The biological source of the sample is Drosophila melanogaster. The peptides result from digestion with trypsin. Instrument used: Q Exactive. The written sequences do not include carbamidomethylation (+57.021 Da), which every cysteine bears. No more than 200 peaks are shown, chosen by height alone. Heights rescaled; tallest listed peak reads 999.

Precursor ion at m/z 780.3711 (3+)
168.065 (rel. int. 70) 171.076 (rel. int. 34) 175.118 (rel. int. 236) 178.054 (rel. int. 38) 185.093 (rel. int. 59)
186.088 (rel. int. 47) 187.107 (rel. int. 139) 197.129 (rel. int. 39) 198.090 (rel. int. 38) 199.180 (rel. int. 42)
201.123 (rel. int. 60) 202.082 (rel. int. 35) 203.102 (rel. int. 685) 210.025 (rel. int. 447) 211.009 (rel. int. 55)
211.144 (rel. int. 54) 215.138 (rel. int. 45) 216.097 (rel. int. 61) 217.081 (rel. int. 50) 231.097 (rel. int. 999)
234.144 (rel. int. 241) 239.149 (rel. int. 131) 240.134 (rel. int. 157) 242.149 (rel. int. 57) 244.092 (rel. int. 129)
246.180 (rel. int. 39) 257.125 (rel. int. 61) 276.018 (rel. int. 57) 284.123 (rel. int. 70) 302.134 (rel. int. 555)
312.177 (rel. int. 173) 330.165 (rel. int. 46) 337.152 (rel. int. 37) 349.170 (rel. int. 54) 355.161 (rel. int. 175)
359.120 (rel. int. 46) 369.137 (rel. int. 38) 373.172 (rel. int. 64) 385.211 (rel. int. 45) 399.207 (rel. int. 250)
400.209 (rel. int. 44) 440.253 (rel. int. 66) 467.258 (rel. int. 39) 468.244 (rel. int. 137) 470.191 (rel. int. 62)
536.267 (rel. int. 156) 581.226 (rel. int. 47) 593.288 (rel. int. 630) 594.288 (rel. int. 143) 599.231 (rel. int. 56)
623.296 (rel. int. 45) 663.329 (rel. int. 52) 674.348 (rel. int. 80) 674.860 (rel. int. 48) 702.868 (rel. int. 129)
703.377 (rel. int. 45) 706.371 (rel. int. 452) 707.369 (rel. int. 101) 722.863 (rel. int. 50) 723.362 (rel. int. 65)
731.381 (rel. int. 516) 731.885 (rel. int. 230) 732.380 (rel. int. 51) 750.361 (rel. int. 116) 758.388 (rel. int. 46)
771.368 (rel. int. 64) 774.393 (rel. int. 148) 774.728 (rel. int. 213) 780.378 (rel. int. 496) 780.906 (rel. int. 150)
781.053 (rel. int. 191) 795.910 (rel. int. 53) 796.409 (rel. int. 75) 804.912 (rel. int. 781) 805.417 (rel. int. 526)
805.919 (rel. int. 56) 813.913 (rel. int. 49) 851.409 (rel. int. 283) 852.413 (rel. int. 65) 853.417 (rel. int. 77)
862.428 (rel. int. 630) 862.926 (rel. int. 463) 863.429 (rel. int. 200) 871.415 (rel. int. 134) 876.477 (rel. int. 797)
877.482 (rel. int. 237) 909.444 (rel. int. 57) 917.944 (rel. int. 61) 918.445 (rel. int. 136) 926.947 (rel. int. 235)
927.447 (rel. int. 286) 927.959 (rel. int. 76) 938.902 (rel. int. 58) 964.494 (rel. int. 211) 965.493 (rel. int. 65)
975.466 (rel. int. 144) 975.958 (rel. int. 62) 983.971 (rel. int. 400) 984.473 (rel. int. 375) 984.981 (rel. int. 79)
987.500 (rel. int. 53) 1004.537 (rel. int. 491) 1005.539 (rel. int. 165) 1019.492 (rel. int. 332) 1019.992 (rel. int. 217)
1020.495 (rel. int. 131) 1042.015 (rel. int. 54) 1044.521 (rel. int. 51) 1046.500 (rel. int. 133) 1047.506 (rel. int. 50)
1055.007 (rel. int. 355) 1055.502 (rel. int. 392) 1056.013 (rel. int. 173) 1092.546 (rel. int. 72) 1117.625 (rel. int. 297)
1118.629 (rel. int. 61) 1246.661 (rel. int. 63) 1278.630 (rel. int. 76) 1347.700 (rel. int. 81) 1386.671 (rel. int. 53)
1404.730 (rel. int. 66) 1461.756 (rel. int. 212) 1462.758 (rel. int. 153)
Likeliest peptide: TEAANEDFGGTELQGLLGHSHR
Match confidence: 99%
Molecular formula: C98H151N31O36
Intensity explained: 72%
Backbone bonds with an ion: 19 of 21
Protein: Protein smoothened (smo, P91682)
Labelled peaks:
  175.12 y1
  312.18 y2
  399.21 y3
  536.27 y4
  593.29 y5
  706.37 y6
  876.48 y8
  1004.54 y9
  1117.63 y10
  1246.66 y11
  1347.70 y12
  1404.73 y13
  702.87 y13^2
  1461.76 y14
  731.38 y14^2
  804.91 y15^2
  862.43 y16^2
  926.95 y17^2
  983.97 y18^2
  1019.49 y19^2
  1055.01 y20^2
  231.10 b2
  302.13 b3
  373.17 b4
  987.50 y9-NH3
  722.86 y14-NH3^2
  795.91 y15-H2O^2
  853.42 y16-H2O^2
  917.94 y17-H2O^2
  1046.50 y20-NH3^2
  284.12 b3-H2O
  355.16 b4-H2O
  470.19 b5-NH3
  599.23 b6-NH3
  203.10 a2
  186.09 int(AN)
  216.10 int(GGT)
  242.15 int(LQ)
  244.09 int(NE)
  257.13 int(AAN)
  359.12 int(NED)
  400.21 y3 iso1
  594.29 y5 iso1
  707.37 y6 iso1
  723.36 y14-NH3^2 iso1
  731.89 y14^2 iso1
  796.41 y15-H2O^2 iso1
  805.42 y15^2 iso1
  805.92 y15^2 iso2
  862.93 y16^2 iso1
  863.43 y16^2 iso2
  877.48 y8 iso1
  927.45 y17^2 iso1
  984.47 y18^2 iso1
  984.98 y18^2 iso2
  1005.54 y9 iso1
  1019.99 y19^2 iso1
  1020.50 y19^2 iso2
  1055.50 y20^2 iso1
  1056.01 y20^2 iso2
  1118.63 y10 iso1
  1462.76 y14 iso1